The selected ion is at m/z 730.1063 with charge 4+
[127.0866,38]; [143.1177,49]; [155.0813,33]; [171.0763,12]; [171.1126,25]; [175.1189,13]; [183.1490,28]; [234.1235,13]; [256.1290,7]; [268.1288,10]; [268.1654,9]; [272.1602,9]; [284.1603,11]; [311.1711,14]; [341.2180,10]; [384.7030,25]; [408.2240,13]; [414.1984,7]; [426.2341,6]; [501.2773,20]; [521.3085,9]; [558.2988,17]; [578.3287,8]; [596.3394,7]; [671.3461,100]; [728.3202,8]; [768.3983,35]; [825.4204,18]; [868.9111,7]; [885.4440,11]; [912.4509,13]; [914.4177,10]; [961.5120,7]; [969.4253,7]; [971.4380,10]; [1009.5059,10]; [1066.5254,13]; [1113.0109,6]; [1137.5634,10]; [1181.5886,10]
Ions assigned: none made
Putative peptide: no confident match

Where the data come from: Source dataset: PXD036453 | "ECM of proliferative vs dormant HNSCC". Species in the dataset: Homo sapiens and Mus musculus. Conditions of this sample: strain: HEp3; material: tumor xenograft; health: head and neck squamous cell carcinoma; tumor state: proliferative; extract: decellularized ECM-enriched insoluble fraction. Peptides were generated by digestion with trypsin. Instrument | LTQ Orbitrap Velos.